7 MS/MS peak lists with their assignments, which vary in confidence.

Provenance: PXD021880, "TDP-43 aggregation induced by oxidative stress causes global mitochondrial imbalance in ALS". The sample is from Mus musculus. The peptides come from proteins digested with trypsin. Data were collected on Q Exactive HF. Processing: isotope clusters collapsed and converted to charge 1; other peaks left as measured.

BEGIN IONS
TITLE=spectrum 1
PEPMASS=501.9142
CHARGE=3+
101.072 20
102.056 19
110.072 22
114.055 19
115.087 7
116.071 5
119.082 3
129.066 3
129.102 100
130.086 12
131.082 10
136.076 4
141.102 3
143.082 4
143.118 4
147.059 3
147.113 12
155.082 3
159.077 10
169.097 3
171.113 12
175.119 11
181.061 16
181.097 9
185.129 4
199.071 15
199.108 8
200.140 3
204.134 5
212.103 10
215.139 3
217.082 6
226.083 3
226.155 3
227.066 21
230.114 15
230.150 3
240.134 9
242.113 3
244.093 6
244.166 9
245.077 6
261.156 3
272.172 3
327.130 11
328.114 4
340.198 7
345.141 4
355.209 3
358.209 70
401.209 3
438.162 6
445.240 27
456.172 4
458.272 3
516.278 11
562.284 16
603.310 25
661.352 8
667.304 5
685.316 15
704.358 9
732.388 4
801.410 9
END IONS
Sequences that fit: {"EDTQKTPTSASPGGK": "very high, 99%"}
Fragment matches:
| m/z | ion |
|---|---|
| 101.072 | imm. Q |
| 102.056 | a1 |
| 129.102 | y1-H2O |
| 130.086 | y1-NH3 |
| 131.082 | y3++ |
| 147.113 | y1 |
| 204.134 | y2 |
| 212.103 | int. PGG |
| 217.082 | a2 |
| 227.066 | b2-H2O |
| 242.113 | int. SPG |
| 245.077 | b2 |
| 261.156 | y3 |
| 327.130 | int. DTQ-H2O |
| 328.114 | b3-H2O |
| 340.198 | y4-H2O |
| 345.141 | int. DTQ |
| 358.209 | y4 |
| 401.209 | y9++ |
| 445.240 | y5 |
| 456.172 | b4-H2O |
| 516.278 | y6 |
| 603.310 | y7 |
| 685.316 | b6-H2O |
| 704.358 | y8 |
| 801.410 | y9 |

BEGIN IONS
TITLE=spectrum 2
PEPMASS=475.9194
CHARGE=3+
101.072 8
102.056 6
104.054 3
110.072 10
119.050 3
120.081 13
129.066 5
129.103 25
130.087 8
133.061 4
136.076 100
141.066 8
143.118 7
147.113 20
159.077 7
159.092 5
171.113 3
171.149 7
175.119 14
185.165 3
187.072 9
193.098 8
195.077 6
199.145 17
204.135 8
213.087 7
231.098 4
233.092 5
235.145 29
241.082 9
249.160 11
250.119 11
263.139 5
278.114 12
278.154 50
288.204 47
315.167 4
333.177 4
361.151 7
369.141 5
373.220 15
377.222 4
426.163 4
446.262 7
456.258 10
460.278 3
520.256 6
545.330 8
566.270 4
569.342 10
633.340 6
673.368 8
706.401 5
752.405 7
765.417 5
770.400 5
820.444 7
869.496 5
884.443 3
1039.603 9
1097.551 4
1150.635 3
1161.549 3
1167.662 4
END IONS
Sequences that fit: {"EEQGLVRNPDLR": "high, 90%"}
Fragment matches:
| m/z | ion |
|---|---|
| 101.072 | imm. Q |
| 102.056 | a1 |
| 175.119 | y1 |
| 231.098 | a2 |
| 241.082 | b2-H2O |
| 288.204 | y2 |
| 369.141 | b3-H2O |
| 426.163 | b4-H2O |
| 869.496 | y7 |
| 1039.603 | y9 |
| 1150.635 | y10-NH3 |
| 1167.662 | y10 |

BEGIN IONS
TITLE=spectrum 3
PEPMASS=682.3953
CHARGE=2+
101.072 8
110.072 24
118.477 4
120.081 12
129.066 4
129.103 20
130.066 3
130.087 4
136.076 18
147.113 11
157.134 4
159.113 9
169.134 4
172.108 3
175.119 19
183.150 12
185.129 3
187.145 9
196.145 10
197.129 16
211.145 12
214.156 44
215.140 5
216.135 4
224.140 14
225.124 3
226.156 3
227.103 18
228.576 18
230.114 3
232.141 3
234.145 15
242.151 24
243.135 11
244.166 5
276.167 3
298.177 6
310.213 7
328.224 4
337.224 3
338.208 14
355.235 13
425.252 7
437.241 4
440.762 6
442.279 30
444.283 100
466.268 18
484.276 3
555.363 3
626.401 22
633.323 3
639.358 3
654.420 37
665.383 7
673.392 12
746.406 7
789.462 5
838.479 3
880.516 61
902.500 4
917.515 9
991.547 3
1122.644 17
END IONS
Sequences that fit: {"QLLEPEPIPLSK": "very high, 99%"}
Fragment matches:
| m/z | ion |
|---|---|
| 101.072 | a1 |
| 129.103 | y1-H2O |
| 130.087 | y1-NH3 |
| 147.113 | y1 |
| 183.150 | int. PI-CO |
| 211.145 | int. PI |
| 214.156 | a2 |
| 215.140 | int. LE-CO |
| 216.135 | y2-H2O |
| 224.140 | b2-H2O |
| 225.124 | b2-NH3 |
| 227.103 | int. EP |
| 234.145 | y2 |
| 242.151 | b2 |
| 243.135 | int. LE |
| 298.177 | int. PLS |
| 337.224 | b3-H2O |
| 338.208 | b3-NH3 |
| 355.235 | b3 |
| 437.241 | int. PEPI |
| 440.762 | y8++ |
| 444.283 | y4 |
| 466.268 | b4-H2O |
| 484.276 | b4 |
| 654.420 | y6 |
| 673.392 | p-H2O++ |
| 880.516 | y8 |
| 902.500 | b8-H2O |
| 991.547 | y9-H2O |
| 1122.644 | y10 |

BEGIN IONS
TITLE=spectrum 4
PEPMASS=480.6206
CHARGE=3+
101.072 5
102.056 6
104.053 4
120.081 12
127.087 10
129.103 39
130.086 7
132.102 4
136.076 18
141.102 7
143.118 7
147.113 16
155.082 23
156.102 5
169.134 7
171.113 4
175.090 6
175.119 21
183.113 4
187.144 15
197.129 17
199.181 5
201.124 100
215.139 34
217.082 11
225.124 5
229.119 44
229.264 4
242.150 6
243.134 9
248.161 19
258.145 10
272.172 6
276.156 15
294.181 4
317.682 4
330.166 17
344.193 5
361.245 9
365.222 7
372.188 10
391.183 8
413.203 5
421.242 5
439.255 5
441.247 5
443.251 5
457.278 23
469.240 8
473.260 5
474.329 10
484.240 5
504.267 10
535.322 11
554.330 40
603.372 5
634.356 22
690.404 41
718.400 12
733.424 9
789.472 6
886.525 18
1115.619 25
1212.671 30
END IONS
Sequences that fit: {"KKQTGFVPPGRPK": "low, 45%"}
Fragment matches:
| m/z | ion |
|---|---|
| 101.072 | imm. Q |
| 120.081 | imm. F |
| 129.103 | b2++ |
| 130.086 | y1-NH3 |
| 147.113 | y1 |
| 272.172 | b5++ |
| 294.181 | int. VPP |
| 317.682 | y6-NH3++ |
| 554.330 | y5 |
| 634.356 | y6-NH3 |
| 690.404 | b6 |
| 733.424 | y7-NH3 |
| 789.472 | b7 |
| 886.525 | b8 |

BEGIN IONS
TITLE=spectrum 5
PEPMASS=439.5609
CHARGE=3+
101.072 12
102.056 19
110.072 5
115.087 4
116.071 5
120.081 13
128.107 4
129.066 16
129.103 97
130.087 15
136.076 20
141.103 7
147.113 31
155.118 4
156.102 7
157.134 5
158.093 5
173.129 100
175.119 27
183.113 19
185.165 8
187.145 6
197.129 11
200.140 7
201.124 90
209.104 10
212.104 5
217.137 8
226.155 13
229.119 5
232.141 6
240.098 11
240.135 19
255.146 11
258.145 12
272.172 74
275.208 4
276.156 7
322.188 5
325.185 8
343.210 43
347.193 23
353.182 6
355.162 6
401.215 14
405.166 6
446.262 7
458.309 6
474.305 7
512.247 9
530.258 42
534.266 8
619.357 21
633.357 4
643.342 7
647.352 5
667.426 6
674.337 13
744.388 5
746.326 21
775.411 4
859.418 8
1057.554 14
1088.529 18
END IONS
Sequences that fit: {"SLEKDTLEEPR": "very high, 99%"}
Fragment matches:
| m/z | ion |
|---|---|
| 102.056 | imm. E |
| 158.093 | y1-NH3 |
| 173.129 | a2 |
| 175.119 | y1 |
| 183.113 | b2-H2O |
| 201.124 | b2 |
| 240.135 | int. EK-H2O |
| 255.146 | y2-NH3 |
| 258.145 | int. EK |
| 272.172 | y2 |
| 401.215 | y3 |
| 512.247 | y4-H2O |
| 530.258 | y4 |
| 643.342 | y5 |
| 674.337 | b6 |
| 744.388 | y6 |
| 859.418 | y7 |

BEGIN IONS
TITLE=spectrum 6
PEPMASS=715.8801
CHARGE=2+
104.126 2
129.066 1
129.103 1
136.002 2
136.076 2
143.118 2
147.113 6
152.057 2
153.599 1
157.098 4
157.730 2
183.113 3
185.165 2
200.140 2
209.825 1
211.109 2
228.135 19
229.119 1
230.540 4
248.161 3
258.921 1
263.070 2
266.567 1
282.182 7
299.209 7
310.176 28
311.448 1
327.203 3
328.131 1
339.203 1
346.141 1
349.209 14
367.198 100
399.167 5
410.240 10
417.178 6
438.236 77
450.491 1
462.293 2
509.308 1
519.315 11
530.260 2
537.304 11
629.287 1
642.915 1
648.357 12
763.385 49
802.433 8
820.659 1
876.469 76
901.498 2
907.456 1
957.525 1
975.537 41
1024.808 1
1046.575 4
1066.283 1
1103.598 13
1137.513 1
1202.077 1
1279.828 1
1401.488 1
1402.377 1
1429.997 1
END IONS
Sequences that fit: {"(pyro)-QFSALVGSSPVVEK": "high, 90%"}
Fragment matches:
| m/z | ion |
|---|---|
| 129.103 | y1-H2O |
| 147.113 | y1 |
| 328.131 | b3-H2O |
| 346.141 | b3 |
| 399.167 | b4-H2O |
| 417.178 | b4 |
| 530.260 | b5 |
| 802.433 | y8 |
| 901.498 | y9 |

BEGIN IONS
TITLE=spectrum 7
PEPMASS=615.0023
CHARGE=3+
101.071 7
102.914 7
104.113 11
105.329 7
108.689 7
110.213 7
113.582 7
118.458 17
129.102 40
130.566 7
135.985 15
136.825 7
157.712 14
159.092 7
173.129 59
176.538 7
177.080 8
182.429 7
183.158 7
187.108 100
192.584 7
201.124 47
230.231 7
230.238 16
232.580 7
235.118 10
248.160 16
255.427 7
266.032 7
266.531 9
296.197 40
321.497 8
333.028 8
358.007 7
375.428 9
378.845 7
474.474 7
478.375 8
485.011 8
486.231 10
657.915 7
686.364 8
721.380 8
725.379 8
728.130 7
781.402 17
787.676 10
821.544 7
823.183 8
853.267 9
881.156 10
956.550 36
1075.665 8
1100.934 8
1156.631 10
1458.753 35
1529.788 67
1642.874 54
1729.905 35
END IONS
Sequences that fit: {"ISLASSQAEPVRTPASTK": "high, 90%"}
Fragment matches:
| m/z | ion |
|---|---|
| 101.071 | imm. Q |
| 129.102 | y1-H2O |
| 159.092 | y3-H2O++ |
| 173.129 | a2 |
| 201.124 | b2 |
| 248.160 | y2 |
| 296.197 | b3-H2O |
| 686.364 | y13++ |
| 956.550 | y9 |
| 1156.631 | y11 |
| 1458.753 | y14 |
| 1529.788 | y15 |
| 1642.874 | y16 |
| 1729.905 | y17 |